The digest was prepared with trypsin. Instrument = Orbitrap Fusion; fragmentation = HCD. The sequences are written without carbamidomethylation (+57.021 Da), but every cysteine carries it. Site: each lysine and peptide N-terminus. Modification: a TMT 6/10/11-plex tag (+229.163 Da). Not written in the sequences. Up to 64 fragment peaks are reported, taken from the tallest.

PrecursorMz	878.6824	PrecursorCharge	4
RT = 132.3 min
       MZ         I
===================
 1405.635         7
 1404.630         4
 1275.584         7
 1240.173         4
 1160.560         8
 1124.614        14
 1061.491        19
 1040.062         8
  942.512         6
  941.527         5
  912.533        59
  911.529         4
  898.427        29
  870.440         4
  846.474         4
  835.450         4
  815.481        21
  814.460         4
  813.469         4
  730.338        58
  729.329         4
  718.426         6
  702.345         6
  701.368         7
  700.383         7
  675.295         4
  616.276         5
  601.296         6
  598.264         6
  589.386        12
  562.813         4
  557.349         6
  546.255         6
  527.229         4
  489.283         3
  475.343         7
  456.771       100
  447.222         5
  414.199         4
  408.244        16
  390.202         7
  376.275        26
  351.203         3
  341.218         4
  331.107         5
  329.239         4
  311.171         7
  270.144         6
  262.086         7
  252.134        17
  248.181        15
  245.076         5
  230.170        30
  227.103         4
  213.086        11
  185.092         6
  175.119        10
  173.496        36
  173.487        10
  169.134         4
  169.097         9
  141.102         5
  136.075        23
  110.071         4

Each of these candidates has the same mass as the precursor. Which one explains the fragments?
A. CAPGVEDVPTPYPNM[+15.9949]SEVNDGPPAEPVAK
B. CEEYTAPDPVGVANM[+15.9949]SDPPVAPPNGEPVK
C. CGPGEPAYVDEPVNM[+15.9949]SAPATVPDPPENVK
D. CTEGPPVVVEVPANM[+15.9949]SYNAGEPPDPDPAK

Candidate C, CGPGEPAYVDEPVNM[+15.9949]SAPATVPDPPENVK. Matched ions (b and y): 2 for A, 3 for B, 19 for C and 2 for D.

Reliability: 99%
Fragment annotation: 136.075 (imm(Y)), 141.102 (internal-PA-CO), 169.097 (internal-PA), 185.092 (internal-PD-CO), 213.086 (internal-PD), 227.103 (internal-EP), 230.170 (cleaved tag), 245.076 (internal-DE), 252.134 (internal-PAT-H2O), 262.086 (internal-NM[+15.9949]), 270.144 (internal-PAT), 311.171 (internal-PVN), 351.203 (y4-NH3 2+), 376.275 (y1), 390.202 (b1), 408.244 (y5 2+), 447.222 (b2), 456.771 (y6 2+), 475.343 (y2), 546.255 (internal-PAYVD), 562.813 (y8 2+), 589.386 (y3), 601.296 (b4), 616.276 (internal-PVNM[+15.9949]SA), 675.295 (internal-PAYVDE), 702.345 (a5), 718.426 (y4), 730.338 (b5), 815.481 (y5), 898.427 (b7), 912.533 (y6), 1061.491 (b8), 1124.614 (y8), 1160.560 (b9), 1275.584 (b10), 1404.630 (b11), 1405.635 (b11 isotope)